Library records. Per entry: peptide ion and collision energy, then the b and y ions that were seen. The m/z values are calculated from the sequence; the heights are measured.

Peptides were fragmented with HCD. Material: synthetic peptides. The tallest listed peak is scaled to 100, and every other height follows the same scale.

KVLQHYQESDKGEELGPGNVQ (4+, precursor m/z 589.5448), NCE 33
147.076 100 "y1"
228.171 2 "b2"
246.145 11 "y2"
303.690 1 "b5^2+"
341.255 2 "b3"
385.221 1 "b6^2+"
449.251 3 "b7^2+"
469.313 1 "b4"
471.909 1 "b12^3+"
513.772 2 "b8^2+"
514.923 1 "b13^3+"
557.288 2 "b9^2+"
557.937 1 "b14^3+"
595.632 1 "b15^3+"
606.372 6 "b5"
614.639 6 "b16^3+"
614.801 3 "b10^2+"
646.990 2 "b17^3+"
665.997 4 "b18^3+"
704.012 4 "b19^3+"
707.360 4 "b12^2+"
737.034 2 "b20^3+"
769.436 4 "b6"
771.881 6 "b13^2+"
836.402 10 "b14^2+"
892.944 6 "b15^2+"
897.494 1 "b7"
921.455 11 "b16^2+"
942.453 4 "y9"
998.492 5 "b18^2+"
999.474 43 "y10"
1026.537 2 "b8"
1055.514 5 "b19^2+"
1228.596 2 "b10"

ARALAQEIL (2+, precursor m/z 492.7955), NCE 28
132.102 15 "y1"
242.156 1 "b5^2+"
245.186 8 "y2"
306.185 6 "b6^2+"
370.706 26 "b7^2+"
412.267 4 "b4"
457.277 3 "y8^2+"
483.304 10 "b5"
611.362 16 "b6"
740.405 100 "b7"
853.489 16 "b8"

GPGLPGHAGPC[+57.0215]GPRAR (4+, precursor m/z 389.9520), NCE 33
155.081 23 "b2"
175.119 14 "y1"
212.103 10 "b3"
246.156 1 "y2"
250.159 2 "y4^2+"
278.669 1 "y5^2+"
325.187 2 "b4"
360.182 56 "y10^3+"
379.189 20 "y11^3+"
407.211 9 "y7^2+"
411.540 100 "y12^3+"
422.240 4 "b5"
435.722 43 "y8^2+"
449.235 3 "y13^3+"
468.242 6 "y14^3+"
471.240 82 "y9^2+"
479.261 2 "b6"
539.770 18 "y10^2+"
568.281 33 "y11^2+"
616.807 42 "y12^2+"

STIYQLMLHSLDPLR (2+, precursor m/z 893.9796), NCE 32
175.119 14 "y1"
189.087 6 "b2"
302.171 13 "b3"
385.256 100 "y3"
419.233 2 "y7^2+"
465.234 8 "b4"
500.283 6 "y4"
541.295 1 "y9^2+"
593.293 6 "b5"
597.837 3 "y10^2+"
613.367 4 "y5"
661.866 3 "y11^2+"
700.399 20 "y6"
706.377 9 "b6"
743.398 15 "y12^2+"
799.940 5 "y13^2+"
837.458 41 "y7"
850.464 1 "y14^2+"
950.542 29 "y8"
1081.582 38 "y9"
1087.560 5 "b9"
1174.593 3 "b10"
1194.666 26 "y10"
1287.677 2 "b11"
1322.725 17 "y11"
1402.703 16 "b12"
1485.788 14 "y12"

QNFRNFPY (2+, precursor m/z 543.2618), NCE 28
182.081 1 "y1"
243.109 3 "b2"
279.134 100 "y2"
330.664 1 "b5^2+"
404.198 3 "b6^2+"
422.211 2 "y6^2+"
426.202 3 "y3"
452.725 7 "b7^2+"
479.233 1 "y7^2+"
546.278 2 "b4"
660.321 7 "b5"
696.346 3 "y5"
807.390 29 "b6"
843.415 11 "y6"
957.458 7 "y7"

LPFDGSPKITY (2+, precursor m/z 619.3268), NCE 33
182.081 44 "y1"
211.144 43 "b2"
283.129 78 "y2"
358.213 7 "b3"
396.213 3 "y3"
421.724 21 "b8^2+"
473.239 14 "b4"
478.266 4 "b9^2+"
524.308 3 "y4"
528.790 5 "b10^2+"
530.261 5 "b5"
562.785 100 "y10^2+"
617.293 22 "b6"
621.361 51 "y5"
708.393 8 "y6"
765.414 23 "y7"
842.441 46 "b8"
880.441 70 "y8"
955.525 18 "b9"
1027.510 72 "y9"
1056.572 5 "b10"
1124.562 18 "y10"

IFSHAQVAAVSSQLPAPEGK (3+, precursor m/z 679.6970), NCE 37
147.113 7 "y1"
204.134 31 "y2"
299.663 4 "y6^2+"
333.177 4 "y3"
427.730 4 "b8^2+"
430.230 100 "y4"
463.248 4 "b9^2+"
485.251 2 "b4"
501.267 13 "y5"
556.288 18 "b5"
556.298 18 "b11^2+"
598.320 83 "y6"
684.346 24 "b6"
711.404 12 "y7"
783.415 27 "b7"
854.452 28 "b8"
925.489 45 "b9"
926.494 19 "y9"
1013.526 8 "y10"
1024.557 10 "b10"

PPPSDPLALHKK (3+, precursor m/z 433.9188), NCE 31
147.113 29 "y1"
195.113 8 "b2"
263.179 6 "y4^2+"
275.208 17 "y2"
298.698 7 "y5^2+"
379.198 5 "b4"
403.766 39 "y7^2+"
412.267 24 "y3"
494.225 100 "b5"
504.795 3 "y9^2+"
513.274 3 "b10^2+"
525.351 22 "y4"
553.322 37 "y10^2+"
591.277 14 "b6"
596.388 60 "y5"
601.848 53 "y11^2+"
704.361 9 "b7"
709.472 11 "y6"
775.398 5 "b8"
806.525 13 "y7"
1008.584 4 "y9"

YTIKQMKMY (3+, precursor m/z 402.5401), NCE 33
182.081 100 "y1"
265.118 27 "b2"
313.122 41 "y2"
414.709 57 "y6^2+"
441.217 52 "y3"
447.249 2 "b7^2+"
521.775 11 "y8^2+"
572.257 33 "y4"
634.356 5 "b5"
700.316 28 "y5"
765.396 4 "b6"
828.411 65 "y6"
941.495 2 "y7"